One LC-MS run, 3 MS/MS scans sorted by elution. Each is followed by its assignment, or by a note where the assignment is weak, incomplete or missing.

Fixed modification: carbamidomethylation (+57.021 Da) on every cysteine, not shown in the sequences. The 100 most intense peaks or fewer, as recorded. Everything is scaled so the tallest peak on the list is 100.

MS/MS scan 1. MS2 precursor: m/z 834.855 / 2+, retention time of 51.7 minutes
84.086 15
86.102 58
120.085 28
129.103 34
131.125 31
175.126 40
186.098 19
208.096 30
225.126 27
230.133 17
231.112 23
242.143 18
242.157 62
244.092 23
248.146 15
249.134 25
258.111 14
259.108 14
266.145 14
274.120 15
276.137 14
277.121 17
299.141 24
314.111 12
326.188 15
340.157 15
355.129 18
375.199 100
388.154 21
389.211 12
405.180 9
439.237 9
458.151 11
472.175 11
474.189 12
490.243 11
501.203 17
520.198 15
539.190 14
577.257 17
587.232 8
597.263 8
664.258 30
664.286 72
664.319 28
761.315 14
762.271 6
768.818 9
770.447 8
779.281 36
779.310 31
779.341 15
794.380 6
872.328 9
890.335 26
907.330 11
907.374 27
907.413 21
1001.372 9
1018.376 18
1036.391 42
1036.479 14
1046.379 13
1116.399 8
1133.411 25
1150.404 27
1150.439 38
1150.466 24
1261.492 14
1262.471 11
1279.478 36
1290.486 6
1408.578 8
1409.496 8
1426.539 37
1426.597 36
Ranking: {"IQFENEQDSSDAER selected as M+1": "85%"}
Annotation:
y3: 375.199
y5: 577.257
y6: 664.286
y7: 779.310
y8: 907.374
y10: 1150.466
y11: 1279.478
y12: 1426.597
b3: 389.211
y7-H2O: 761.315
y8-NH3: 890.335
y10-NH3: 1133.411
y11-H2O: 1261.492
y11-NH3: 1262.471
y12-H2O: 1408.578
y13-H2O++: 768.818
b2-NH3: 225.126
QFE internal: 405.180

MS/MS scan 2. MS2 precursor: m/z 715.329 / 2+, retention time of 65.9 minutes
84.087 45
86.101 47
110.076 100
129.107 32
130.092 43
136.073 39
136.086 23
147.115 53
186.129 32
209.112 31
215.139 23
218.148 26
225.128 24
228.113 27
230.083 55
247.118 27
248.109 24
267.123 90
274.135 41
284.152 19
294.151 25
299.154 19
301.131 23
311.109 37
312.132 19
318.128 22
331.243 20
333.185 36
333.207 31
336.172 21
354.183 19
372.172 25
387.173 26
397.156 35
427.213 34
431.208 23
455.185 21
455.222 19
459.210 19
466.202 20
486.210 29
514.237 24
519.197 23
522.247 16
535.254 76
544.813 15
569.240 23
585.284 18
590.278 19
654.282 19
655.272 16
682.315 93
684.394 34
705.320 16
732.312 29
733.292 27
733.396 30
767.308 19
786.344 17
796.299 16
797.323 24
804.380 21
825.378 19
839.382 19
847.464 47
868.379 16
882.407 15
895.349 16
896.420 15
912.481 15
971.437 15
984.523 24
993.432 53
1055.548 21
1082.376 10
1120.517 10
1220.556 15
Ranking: {"YM[+15.9949]AHYNVM[+15.9949]GLAK": "90%"}
Annotation:
y1: 147.115
y2: 218.148
b2: 311.109
b4: 519.197
b6: 796.299
y8-CH4SO: 847.464
y9-CH4SO: 984.523
imm. Y: 136.073

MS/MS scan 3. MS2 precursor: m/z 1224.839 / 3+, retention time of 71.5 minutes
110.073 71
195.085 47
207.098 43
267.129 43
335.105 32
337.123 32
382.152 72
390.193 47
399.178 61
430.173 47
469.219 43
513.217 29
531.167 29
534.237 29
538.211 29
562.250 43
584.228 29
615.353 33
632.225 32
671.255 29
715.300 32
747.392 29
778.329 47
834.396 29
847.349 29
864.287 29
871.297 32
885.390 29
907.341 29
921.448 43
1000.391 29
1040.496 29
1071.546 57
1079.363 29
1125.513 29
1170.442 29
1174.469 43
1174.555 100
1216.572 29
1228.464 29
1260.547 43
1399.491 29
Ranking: {"NFHYTDENGNGTTINCGGSTNSDGTHSSNGTNTLK": "60%"}
Annotation:
y7: 747.392
y9: 921.448
y12: 1216.572
b3: 399.178
b4: 562.250
b6: 778.329
b7: 907.341
y6-H2O: 615.353
y10-H2O: 1040.496
b3-NH3: 382.152
b10-H2O: 1174.469
a4: 534.237
imm. H: 110.073

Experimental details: Experimental condition: organism: Helicobacter pylori. Digested with trypsin.